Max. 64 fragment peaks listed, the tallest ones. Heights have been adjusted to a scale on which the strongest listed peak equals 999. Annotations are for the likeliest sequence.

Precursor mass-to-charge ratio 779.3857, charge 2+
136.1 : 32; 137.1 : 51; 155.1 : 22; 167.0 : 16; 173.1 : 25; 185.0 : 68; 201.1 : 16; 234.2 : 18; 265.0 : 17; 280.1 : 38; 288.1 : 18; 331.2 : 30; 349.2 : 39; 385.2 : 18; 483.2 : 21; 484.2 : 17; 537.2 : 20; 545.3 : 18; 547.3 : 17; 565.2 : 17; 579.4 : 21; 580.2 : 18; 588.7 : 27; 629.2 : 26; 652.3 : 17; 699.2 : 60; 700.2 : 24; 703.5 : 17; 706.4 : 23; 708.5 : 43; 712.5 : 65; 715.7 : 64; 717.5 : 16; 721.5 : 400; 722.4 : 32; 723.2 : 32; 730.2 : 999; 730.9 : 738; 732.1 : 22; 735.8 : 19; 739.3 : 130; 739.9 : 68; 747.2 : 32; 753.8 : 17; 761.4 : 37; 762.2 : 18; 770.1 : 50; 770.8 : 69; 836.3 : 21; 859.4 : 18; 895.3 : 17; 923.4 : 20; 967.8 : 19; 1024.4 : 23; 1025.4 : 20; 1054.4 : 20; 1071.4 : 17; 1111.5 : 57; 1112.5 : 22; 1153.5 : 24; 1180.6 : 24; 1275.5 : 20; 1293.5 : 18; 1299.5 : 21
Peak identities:
mz,ion
730.2,precursor-H3PO4++
185.0,y1+
1111.5,y11+
349.2,b3-H3PO4+
280.1,b2+
723.2,y7+
588.7,b12-H3PO4++
1180.6,y12-H3PO4+
706.4,y7-NH3+
1024.4,y10+
1112.5,y11+ isotope
836.3,y8+
1275.5,b13-H3PO4+
537.2,b5-H3PO4+
1293.5,y13-H3PO4+
652.3,y6+
565.2,y5+
Plausible peptides:
1. R(+10.01)LS(+79.97)STSLASGHSVR(+10.01) (prob. 80%)
2. R(+10.01)LSS(+79.97)TSLASGHSVR(+10.01) (prob. 15%)
Organism: Homo sapiens

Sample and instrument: organism=Homo sapiens. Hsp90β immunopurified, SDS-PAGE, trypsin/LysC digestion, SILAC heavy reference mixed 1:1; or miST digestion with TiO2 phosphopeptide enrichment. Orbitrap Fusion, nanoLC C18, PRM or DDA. Data acquired on Orbitrap Fusion. Fragment tolerance: 0.5 m/z.